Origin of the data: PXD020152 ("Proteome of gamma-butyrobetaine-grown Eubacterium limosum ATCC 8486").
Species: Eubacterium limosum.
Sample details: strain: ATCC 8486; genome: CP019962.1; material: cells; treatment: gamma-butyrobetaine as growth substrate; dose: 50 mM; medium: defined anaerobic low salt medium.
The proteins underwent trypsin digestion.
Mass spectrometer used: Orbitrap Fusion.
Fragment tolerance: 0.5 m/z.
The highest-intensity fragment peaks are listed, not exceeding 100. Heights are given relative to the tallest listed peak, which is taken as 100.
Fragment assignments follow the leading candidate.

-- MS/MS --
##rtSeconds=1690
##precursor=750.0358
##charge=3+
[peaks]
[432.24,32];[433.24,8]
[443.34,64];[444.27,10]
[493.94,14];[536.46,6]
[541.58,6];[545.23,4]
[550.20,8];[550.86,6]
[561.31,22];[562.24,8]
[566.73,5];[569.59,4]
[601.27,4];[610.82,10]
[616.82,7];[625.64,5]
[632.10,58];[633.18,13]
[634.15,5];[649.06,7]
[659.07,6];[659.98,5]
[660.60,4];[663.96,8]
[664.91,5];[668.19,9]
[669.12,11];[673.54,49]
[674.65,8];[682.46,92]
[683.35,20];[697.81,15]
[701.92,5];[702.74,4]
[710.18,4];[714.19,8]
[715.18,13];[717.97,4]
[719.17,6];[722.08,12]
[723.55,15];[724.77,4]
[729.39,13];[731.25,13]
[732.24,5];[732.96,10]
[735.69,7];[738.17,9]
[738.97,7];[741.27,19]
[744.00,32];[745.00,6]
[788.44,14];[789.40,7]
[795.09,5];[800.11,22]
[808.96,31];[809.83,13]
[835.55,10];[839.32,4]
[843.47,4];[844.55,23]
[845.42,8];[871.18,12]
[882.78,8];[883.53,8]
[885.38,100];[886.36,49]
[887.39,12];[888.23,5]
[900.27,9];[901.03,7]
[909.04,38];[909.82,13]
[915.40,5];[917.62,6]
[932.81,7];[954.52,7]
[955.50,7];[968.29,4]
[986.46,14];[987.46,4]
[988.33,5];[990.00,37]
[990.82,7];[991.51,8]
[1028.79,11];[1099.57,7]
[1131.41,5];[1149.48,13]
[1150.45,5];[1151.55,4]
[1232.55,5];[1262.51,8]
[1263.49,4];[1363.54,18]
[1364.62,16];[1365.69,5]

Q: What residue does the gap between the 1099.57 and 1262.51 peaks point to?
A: Spacing 162.94 -> tyrosine (Y), residue mass 163.06.

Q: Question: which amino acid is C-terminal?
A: R, arginine.

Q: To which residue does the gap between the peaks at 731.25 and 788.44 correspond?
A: A gap of 57.19 fits glycine (G), residue mass 57.02.

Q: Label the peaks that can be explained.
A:
432.24	y3
561.31	y4
731.25	y6
788.44	y7
885.38	y8
443.34	y8^2+
986.46	y9
493.94	y9^2+
1149.48	y10
610.82	y11^2+
715.18	b6
915.40	b8
1099.57	b10
1262.51	b11
1363.54	b12
682.46	b12^2+
808.96	b15^2+
844.55	b16^2+
909.04	b17^2+
673.54	b12-18^2+
722.08	b13-18^2+
800.11	b15-18^2+
835.55	b16-18^2+
632.10	y5 or b11^2+
744.00	precursor-18^3+
433.24	y3 isotope
562.24	y4 isotope
732.24	y6 isotope
789.40	y7 isotope
886.36	y8 isotope
987.46	y9 isotope
1150.45	y10 isotope
1263.49	b11 isotope
1364.62	b12 isotope

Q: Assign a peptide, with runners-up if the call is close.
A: LENKDDLSIAYTPGVAEPC[Carbamidomethyl]R
Confidence in the match: very strong, 99%
Alternative assignments: nothing close

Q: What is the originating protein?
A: NADP-dependent malic enzyme (PTZ04_01990, A0ABT5UJE9), residues 26 to 45 (shared; other genes: 2).

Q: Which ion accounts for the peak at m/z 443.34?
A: For m/z 443.34, the assignment is y8^2+: the last 8 residues (PGVAEPCR), charge 2+.

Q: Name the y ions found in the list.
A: y3, y4, y6, y7, y8, y9, y10 and y11.